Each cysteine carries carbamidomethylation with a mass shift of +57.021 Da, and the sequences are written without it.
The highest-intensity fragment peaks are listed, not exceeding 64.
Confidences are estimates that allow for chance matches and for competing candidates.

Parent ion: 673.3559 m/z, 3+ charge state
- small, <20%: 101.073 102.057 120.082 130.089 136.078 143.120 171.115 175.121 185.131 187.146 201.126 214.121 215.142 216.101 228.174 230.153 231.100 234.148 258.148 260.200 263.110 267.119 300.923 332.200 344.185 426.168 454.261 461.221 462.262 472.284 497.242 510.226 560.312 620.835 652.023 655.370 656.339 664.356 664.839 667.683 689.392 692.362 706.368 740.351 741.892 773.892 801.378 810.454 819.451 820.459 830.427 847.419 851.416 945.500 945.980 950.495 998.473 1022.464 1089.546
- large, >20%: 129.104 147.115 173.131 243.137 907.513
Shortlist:
#1 KTEIYSEM[Oxidation]LPHLVEGQK - very high
Mods: oxidation on M8
Matched intensity: 45%
Bond coverage: 11 of 16
Stretches of unproven order: K1-T2, S6-E7, H11-L12, V13-E14, G15-Q16
Peaks accounted for: 101.07 -> immonium Q, 102.06 -> immonium E, 129.10 -> y1-H2O, 130.09 -> y1-NH3, 136.08 -> immonium Y, 147.12 -> y1, 230.15 -> b2, 258.15 -> y2-NH3, 332.20 -> y3, 344.19 -> int. TEI, 454.26 -> y8++, 472.28 -> b4, 560.31 -> y5, 652.02 -> p-CH4SO+++, 667.68 -> p-NH3+++, 692.36 -> y12++, 741.89 -> y13-CH4SO++, 773.89 -> y13++, 810.45 -> y7, 830.43 -> y14++, 851.42 -> b7, 907.51 -> y8, 998.47 -> b8

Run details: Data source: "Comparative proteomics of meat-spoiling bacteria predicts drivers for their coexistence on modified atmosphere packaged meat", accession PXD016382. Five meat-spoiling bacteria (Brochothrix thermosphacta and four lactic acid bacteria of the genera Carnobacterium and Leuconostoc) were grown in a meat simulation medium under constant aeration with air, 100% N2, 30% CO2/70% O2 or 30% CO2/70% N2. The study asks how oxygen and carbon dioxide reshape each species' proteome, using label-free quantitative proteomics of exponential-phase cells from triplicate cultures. Recorded for this sample: material: bacterial cells; medium: meat simulation medium; time: exponential growth phase. Peptides were generated by digestion with trypsin. Mass spectrometer: Q Exactive HF-X. Fragmentation method: HCD.